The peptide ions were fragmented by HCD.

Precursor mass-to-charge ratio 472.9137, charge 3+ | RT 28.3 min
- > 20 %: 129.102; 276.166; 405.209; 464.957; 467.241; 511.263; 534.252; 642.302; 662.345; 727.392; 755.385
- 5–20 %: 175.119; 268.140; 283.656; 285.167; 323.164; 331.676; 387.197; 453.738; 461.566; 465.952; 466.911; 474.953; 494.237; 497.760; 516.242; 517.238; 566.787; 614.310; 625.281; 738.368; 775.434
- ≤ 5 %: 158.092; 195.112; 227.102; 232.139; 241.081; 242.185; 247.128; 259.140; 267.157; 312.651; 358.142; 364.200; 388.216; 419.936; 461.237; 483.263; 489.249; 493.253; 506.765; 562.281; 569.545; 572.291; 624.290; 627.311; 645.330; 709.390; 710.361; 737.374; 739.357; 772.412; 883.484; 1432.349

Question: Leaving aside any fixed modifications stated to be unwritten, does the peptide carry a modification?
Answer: No, there is none to report.

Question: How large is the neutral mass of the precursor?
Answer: 1415.719 Da, which is the difference m/z − 1.00728 multiplied by 3.

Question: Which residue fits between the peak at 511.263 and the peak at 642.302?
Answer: The step is 131.039; methionine (M) has residue mass 131.040 and matches it.

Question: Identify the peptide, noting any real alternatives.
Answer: QRPEMLKEETR 0.99

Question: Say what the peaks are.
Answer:
175.119: y1
276.166: y2
405.209: y3
534.252: y4
662.345: y5
331.676: y5 2+
775.434: y6
388.216: y6 2+
453.738: y7 2+
566.787: y9 2+
285.167: b2
511.263: b4
642.302: b5
755.385: b6
883.484: b7
506.765: b8 2+
158.092: y1-NH3
259.140: y2-NH3
387.197: y3-H2O
516.242: y4-H2O
323.164: y5-NH3 2+
267.157: b2-H2O
268.140: b2-NH3
493.253: b4-H2O
494.237: b4-NH3
247.128: b4-H2O 2+
624.290: b5-H2O
625.281: b5-NH3
312.651: b5-H2O 2+
737.374: b6-H2O
497.760: b8-H2O 2+
562.281: b9-H2O 2+
483.263: a4
614.310: a5
727.392: a6
466.911: precursor-H2O 3+
467.241: precursor-NH3 3+
227.102: PE internal
242.185: LK internal
358.142: PEM internal

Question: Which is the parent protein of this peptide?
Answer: CUE domain-containing protein 2 (CUEDC2, Q9H467), residues 115 to 125.

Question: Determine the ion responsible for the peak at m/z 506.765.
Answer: Ion b8 2+ is the peak at m/z 506.765: the first 8 residues (QRPEMLKE), charge 2+.

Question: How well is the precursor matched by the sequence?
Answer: We calculate m/z 472.9136, so the error is +0.1 ppm.

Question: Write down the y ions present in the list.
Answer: y1, y2, y3, y4, y5, y6, y7 and y9.